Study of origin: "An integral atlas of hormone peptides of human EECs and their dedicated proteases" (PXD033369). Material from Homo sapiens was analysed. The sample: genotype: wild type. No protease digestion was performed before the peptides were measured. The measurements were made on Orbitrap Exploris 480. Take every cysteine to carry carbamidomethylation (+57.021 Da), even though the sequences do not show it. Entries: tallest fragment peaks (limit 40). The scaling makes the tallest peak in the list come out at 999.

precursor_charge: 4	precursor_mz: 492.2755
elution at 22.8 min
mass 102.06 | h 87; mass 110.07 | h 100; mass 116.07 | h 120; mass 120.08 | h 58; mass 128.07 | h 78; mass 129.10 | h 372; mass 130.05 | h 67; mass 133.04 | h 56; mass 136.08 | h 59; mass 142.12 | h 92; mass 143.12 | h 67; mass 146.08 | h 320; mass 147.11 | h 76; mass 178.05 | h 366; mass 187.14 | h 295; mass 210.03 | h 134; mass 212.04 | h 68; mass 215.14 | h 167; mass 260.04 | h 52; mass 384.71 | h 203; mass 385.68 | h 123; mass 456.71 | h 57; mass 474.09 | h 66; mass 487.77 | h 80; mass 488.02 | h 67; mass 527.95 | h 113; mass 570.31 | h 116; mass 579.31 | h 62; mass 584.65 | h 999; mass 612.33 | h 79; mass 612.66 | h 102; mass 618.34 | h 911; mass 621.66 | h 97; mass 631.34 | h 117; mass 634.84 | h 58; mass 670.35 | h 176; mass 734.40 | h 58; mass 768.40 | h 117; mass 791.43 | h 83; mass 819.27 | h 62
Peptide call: LTGLNKAETAAKHGEAQVK (99%)
PTMs: none; Error: +4.3 ppm; Bonds covered: 10 of 18; Measured neutral mass: 1965.073 Da; Residues the ladder does not order: G3-L4, T9-K12, G14-V18
Marked peaks: imm. E = 102.06, imm. H = 110.07, y1-18 = 129.10, y1 = 147.11, a2 = 187.14, b2 = 215.14, y7(2+) = 384.71, parent-18(4+) = 487.77, parent-17(4+) = 488.02, y15(3+) = 527.95, y11(2+) = 570.31, y17(3+) = 584.65, y18(3+) = 618.34, y6 = 631.34, y12(2+) = 634.84, y13(2+) = 670.35, y14(2+) = 734.40, y7 = 768.40, y15(2+) = 791.43